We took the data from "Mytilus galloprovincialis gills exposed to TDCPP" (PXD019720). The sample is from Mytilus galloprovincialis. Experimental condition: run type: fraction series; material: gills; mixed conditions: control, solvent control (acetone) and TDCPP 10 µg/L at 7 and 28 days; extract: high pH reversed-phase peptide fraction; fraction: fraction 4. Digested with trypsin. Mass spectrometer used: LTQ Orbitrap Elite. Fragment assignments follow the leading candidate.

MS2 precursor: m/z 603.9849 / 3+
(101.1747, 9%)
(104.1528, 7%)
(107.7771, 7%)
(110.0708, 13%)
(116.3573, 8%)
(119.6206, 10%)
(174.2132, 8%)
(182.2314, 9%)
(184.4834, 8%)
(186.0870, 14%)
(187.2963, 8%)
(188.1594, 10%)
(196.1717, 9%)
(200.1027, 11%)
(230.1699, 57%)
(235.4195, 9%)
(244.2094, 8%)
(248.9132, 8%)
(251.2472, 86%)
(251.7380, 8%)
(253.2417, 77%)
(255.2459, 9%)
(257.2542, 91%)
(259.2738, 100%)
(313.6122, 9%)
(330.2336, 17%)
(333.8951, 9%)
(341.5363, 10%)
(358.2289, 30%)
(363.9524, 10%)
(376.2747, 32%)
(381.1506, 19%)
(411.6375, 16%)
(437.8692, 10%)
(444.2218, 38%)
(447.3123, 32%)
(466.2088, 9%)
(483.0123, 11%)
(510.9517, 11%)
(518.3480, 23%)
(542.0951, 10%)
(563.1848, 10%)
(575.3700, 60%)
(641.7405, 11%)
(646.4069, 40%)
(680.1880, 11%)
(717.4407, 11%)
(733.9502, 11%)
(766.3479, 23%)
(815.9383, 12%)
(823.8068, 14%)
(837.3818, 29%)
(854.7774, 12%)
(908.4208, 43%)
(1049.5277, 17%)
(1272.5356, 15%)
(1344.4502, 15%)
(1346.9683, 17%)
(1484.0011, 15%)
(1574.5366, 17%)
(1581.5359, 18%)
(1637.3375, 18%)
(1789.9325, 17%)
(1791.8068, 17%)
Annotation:
376.2747 → y(1) +K[+229.1629]
447.3123 → y(2) +A
518.3480 → y(3) +A
575.3700 → y(4) +G
646.4069 → y(5) +A
717.4407 → y(6) +A
381.1506 → b(3) +NEH
766.3479 → b(7)
837.3818 → b(8) +A
908.4208 → b(9) +A
200.1027 → int(AAG)
110.0708 → immonium H
230.1699 → whole tag
Leading candidate: NEHVQSAAANAAAGAAK[+229.1629] (firm)
Formula: C72[13C]4H125N24[15N]O26
Precursor error: -0.2 ppm
Matched intensity: 29%
Bonds covered: 10 of 16
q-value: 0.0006
Organism: Mytilus galloprovincialis
Observed mass: 1808.933 Da
Order not shown by the fragments: N1-H3, V4-A7, N10-A11